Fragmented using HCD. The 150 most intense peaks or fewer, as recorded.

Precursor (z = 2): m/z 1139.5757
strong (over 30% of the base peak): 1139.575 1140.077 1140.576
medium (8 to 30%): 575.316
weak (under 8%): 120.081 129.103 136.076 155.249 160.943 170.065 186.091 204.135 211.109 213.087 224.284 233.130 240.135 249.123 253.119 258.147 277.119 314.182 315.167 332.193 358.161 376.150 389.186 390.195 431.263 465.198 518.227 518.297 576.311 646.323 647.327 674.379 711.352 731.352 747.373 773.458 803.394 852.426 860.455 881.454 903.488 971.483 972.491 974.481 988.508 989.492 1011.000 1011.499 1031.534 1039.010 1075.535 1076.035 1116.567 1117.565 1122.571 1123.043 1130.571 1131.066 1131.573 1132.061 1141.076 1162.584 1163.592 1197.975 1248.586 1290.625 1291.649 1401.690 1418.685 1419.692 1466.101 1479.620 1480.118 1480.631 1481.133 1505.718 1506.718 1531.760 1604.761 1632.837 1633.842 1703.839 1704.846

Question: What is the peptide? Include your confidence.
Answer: KEMEKTLQQMEEVVGSVQGK
Confidence in the match: 0.99

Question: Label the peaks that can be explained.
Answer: precursor(2+) 13C 1140.077, precursor(2+) 1139.575, precursor(2+) 13C2 1140.576, y6 575.316, precursor-NH3(2+) 1131.066, precursor-NH3(2+) 13C 1131.573, precursor(2+) 13C3 1141.076, y7 674.379, y3 332.193, b14 1703.839, y3-NH3 315.167, y11 1162.584, b14 13C 1704.846, b5 646.323, y12 1290.625, b8 988.508, b9 1116.567, precursor-H2O(2+) 1130.571, y8 773.458, b7 860.455, y19(2+) 13C 1076.035, y13 13C 1419.692, y4 431.263, b13 1604.761, y13 1418.685, b2-H2O 240.135, y1-H2O 129.103, b8-NH3 971.483, y15 1632.837, y3-H2O 314.182, y5 518.297, y15 13C 1633.842, y14 1531.760, b8-NH3 13C 972.491, b12 1505.718, y19(2+) 1075.535, y11 13C 1163.592, b14(2+) 852.426, b12 13C 1506.718, y10 1031.534, y13-NH3 1401.690, y2 204.135, b6 747.373, b9 13C 1117.565, b4 518.227, b3 389.186, b5 13C 647.327, y18(2+) 1011.000, b2 258.147, internal EEV 358.161

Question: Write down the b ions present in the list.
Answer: b2, b3, b4, b5, b6, b7, b8, b9, b12, b13 and b14.

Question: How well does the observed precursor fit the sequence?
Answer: Using the theoretical m/z of 1139.5745, one obtains an error of +1.0 ppm.